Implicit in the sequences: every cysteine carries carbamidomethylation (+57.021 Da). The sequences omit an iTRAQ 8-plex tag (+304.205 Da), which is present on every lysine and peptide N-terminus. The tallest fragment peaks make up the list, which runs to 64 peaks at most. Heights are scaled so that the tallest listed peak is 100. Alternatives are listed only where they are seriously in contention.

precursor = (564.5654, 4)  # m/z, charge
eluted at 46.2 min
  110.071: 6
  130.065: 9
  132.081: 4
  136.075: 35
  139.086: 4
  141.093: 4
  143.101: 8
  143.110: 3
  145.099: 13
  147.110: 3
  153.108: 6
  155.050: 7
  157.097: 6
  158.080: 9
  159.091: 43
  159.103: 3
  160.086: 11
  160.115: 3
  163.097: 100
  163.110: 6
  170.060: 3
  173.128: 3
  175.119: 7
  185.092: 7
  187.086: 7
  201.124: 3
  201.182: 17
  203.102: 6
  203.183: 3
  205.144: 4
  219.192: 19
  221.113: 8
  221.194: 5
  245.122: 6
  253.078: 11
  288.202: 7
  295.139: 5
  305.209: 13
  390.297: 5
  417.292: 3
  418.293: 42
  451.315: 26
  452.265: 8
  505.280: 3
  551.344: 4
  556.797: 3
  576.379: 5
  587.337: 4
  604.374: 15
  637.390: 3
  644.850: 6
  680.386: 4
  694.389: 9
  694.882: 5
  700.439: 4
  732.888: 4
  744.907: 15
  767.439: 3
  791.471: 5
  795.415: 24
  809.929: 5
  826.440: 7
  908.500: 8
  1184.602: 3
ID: LWYTVDRPEPGWK
Confidence: 99%
Close rivals: nothing close
PTMs: only the fixed ones
Molecular formula: C93[13C]14H159N25[15N]2O26
Bond coverage: 9 of 12
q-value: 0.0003
Protein match: NADH-cytochrome b5 reductase (C7M84_007951, A0A3R7M6V6)
Neutral mass: 2254.232 Da
Residues whose order the peaks leave open: R7-E9, P10-G11
Peaks accounted for:
  110.071: 6 none
  130.065: 9 none
  132.081: 4 none
  136.075: 35 imm(Y)
  139.086: 4 none
  141.093: 4 none
  143.101: 8 none
  143.110: 3 none
  145.099: 13 none
  147.110: 3 none
  153.108: 6 none
  155.050: 7 none
  157.097: 6 none
  158.080: 9 none
  159.091: 43 imm(W)
  159.103: 3 none
  160.086: 11 none
  160.115: 3 none
  163.097: 100 none
  163.110: 6 none
  170.060: 3 none
  173.128: 3 none
  175.119: 7 none
  185.092: 7 none
  187.086: 7 none
  201.124: 3 none
  201.182: 17 none
  203.102: 6 none
  203.183: 3 none
  205.144: 4 none
  219.192: 19 none
  221.113: 8 none
  221.194: 5 none
  245.122: 6 none
  253.078: 11 none
  288.202: 7 none
  295.139: 5 none
  305.209: 13 none
  390.297: 5 a1
  417.292: 3 none
  418.293: 42 b1
  451.315: 26 y1
  452.265: 8 none
  505.280: 3 none
  551.344: 4 none
  556.797: 3 none
  576.379: 5 a2
  587.337: 4 y7^2
  604.374: 15 b2
  637.390: 3 y2
  644.850: 6 y8^2
  680.386: 4 none
  694.389: 9 y9^2
  694.882: 5 none
  700.439: 4 none
  732.888: 4 b9^2
  744.907: 15 y10^2
  767.439: 3 b3
  791.471: 5 y4
  795.415: 24 none
  809.929: 5 b11^2
  826.440: 7 y11^2
  908.500: 8 none
  1184.602: 3 none

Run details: Organism: Penaeus vannamei. Conditions of this sample: material: hepatopancreas; treatment: white spot syndrome virus infection; time: 12 h post infection. Peptides were produced with trypsin as the protease. Measurements were performed with Q Exactive HF as the instrument.